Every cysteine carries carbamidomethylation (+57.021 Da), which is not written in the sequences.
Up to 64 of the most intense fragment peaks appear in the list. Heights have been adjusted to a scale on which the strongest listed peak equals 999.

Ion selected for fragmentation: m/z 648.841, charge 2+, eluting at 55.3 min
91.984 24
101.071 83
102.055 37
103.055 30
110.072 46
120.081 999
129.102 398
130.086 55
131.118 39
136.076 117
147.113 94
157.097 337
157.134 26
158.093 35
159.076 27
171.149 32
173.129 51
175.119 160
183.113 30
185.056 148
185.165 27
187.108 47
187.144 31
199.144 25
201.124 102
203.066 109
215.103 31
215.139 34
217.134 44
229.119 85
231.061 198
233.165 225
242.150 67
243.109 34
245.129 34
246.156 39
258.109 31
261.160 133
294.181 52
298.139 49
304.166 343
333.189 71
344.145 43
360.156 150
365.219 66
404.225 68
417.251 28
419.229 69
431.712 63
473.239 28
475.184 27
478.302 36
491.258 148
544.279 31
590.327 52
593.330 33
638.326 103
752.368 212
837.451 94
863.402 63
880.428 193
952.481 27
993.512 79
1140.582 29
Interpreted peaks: 175.119 = y1; 246.156 = y2; 333.189 = y3; 404.225 = y4; 491.258 = y5; 638.326 = y6; 752.368 = y7; 880.428 = y8; 993.512 = y9; 1140.582 = y10; 157.097 = b1; 304.166 = b2; 417.251 = b3; 158.093 = y1-NH3; 863.402 = y8-NH3; 431.712 = y8-H2O^2; 129.102 = a1; 159.076 = SA internal; 233.165 = FL-CO internal; 242.150 = LQ internal; 243.109 = QN internal; 261.160 = FL internal; 101.071 = imm. Q; 120.081 = imm. F
Ranked matches:
1. [Carbamyl]-LFLQNFSASAR, probability 90%
Elemental formula: C58H89N17O17; Monoisotopic mass: 1295.6622 Da; Explained intensity: 63%; Bond coverage: 10 of 10; Stretches of unproven order: none

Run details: The peptides result from digestion with trypsin. The fragmentation method was HCD, and the measurements were made on Q Exactive.